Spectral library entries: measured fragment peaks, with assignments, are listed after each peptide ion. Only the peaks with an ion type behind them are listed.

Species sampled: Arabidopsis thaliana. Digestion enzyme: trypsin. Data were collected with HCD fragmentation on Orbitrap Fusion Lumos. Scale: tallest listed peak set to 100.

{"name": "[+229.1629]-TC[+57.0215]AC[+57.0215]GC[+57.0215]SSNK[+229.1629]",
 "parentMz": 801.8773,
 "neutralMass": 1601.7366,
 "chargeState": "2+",
 "peaks": [
  {"mz": 230.1705, "h": 100, "annotation": "cleaved tag"},
  {"mz": 303.2233, "h": 10, "annotation": "a1"},
  {"mz": 331.2187, "h": 24, "annotation": "b1"},
  {"mz": 376.2767, "h": 18, "annotation": "y1"},
  {"mz": 463.2546, "h": 8, "annotation": "a2"},
  {"mz": 490.3196, "h": 9, "annotation": "y2"},
  {"mz": 491.2497, "h": 22, "annotation": "b2"},
  {"mz": 534.2919, "h": 12, "annotation": "a3"},
  {"mz": 562.2868, "h": 12, "annotation": "b3"},
  {"mz": 577.3519, "h": 11, "annotation": "y3"},
  {"mz": 664.3837, "h": 13, "annotation": "y4"},
  {"mz": 694.3226, "h": 13, "annotation": "a4"},
  {"mz": 722.3180, "h": 13, "annotation": "b4"},
  {"mz": 792.8705, "h": 9, "annotation": "parent-H2O++"},
  {"mz": 793.3672, "h": 15, "annotation": "parent-NH3++"},
  {"mz": 824.4163, "h": 8, "annotation": "y5"},
  {"mz": 881.4355, "h": 20, "annotation": "y6"},
  {"mz": 911.3749, "h": 13, "annotation": "a6"},
  {"mz": 939.3705, "h": 12, "annotation": "b6"},
  {"mz": 1026.4003, "h": 9, "annotation": "b7"},
  {"mz": 1041.4652, "h": 18, "annotation": "y7"},
  {"mz": 1112.5051, "h": 11, "annotation": "y8"},
  {"mz": 1113.4321, "h": 6, "annotation": "b8"},
  {"mz": 1199.4834, "h": 5, "annotation": "a9"},
  {"mz": 1227.4802, "h": 10, "annotation": "b9"},
  {"mz": 1272.5326, "h": 14, "annotation": "y9"}
]}
Posterior probability: 0.99

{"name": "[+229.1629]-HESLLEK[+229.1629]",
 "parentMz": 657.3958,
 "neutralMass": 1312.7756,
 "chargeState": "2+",
 "peaks": [
  {"mz": 230.1705, "h": 100, "annotation": "cleaved tag"},
  {"mz": 339.2350, "h": 16, "annotation": "a1"},
  {"mz": 367.2299, "h": 38, "annotation": "b1"},
  {"mz": 376.2766, "h": 47, "annotation": "y1"},
  {"mz": 468.2778, "h": 6, "annotation": "a2"},
  {"mz": 496.2727, "h": 33, "annotation": "b2"},
  {"mz": 505.3195, "h": 30, "annotation": "y2"},
  {"mz": 583.3050, "h": 23, "annotation": "b3"},
  {"mz": 618.4035, "h": 27, "annotation": "y3"},
  {"mz": 648.3912, "h": 14, "annotation": "parent-H2O++"},
  {"mz": 668.3945, "h": 9, "annotation": "a4"},
  {"mz": 678.3777, "h": 5, "annotation": "b4-H2O"},
  {"mz": 696.3888, "h": 28, "annotation": "b4"},
  {"mz": 731.4880, "h": 13, "annotation": "y4"},
  {"mz": 809.4732, "h": 24, "annotation": "b5"},
  {"mz": 818.5203, "h": 46, "annotation": "y5"},
  {"mz": 929.5505, "h": 8, "annotation": "y6-H2O"},
  {"mz": 938.5161, "h": 23, "annotation": "b6"},
  {"mz": 947.5621, "h": 40, "annotation": "y6"}
]}
Posterior probability: 0.99